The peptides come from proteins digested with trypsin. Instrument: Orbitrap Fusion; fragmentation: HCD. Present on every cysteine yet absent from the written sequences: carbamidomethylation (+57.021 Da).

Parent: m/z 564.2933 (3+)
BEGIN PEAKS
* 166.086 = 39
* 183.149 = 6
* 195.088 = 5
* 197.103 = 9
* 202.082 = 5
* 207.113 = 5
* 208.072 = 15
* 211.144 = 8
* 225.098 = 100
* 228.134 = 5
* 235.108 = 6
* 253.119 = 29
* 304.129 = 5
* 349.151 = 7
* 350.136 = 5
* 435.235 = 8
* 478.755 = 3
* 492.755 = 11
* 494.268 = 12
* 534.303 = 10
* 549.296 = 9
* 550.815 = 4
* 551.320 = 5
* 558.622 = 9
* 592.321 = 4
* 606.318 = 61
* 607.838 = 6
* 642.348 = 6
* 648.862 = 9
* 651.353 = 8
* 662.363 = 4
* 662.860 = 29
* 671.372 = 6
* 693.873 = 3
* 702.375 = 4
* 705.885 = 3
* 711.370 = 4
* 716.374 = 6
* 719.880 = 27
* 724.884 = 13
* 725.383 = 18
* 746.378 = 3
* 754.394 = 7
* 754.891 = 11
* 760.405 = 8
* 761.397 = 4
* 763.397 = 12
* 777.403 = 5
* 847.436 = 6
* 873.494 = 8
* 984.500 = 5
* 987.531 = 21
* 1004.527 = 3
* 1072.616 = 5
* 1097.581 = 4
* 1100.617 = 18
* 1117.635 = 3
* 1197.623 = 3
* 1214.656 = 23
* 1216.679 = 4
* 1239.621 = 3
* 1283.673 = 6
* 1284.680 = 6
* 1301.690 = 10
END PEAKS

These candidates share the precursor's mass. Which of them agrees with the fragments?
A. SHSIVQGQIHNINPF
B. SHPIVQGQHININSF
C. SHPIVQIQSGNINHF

B, which is SHPIVQGQHININSF.

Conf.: 99%
Annotation: 166.09 y1; 183.15 int. PI-28; 197.10 a2; 202.08 int. NS; 211.14 int. PI; 225.10 b2; 228.13 int. VQ; 235.11 y2-18; 253.12 y2; 349.15 y3-18; 350.14 y3-17; 435.24 b4; 492.76 b9^2; 534.30 b5; 549.30 b10^2; 558.62 precursor-17^3; 606.32 b11^2; 662.36 b6; 662.86 b12^2; 711.37 b13-17^2; 719.88 b13^2; 724.88 y13-18^2; 725.38 y13-17^2; 754.39 b14-18^2; 754.89 b14-17^2; 763.40 b14^2; 847.44 b8; 984.50 b9; 1097.58 b10; 1239.62 y11-17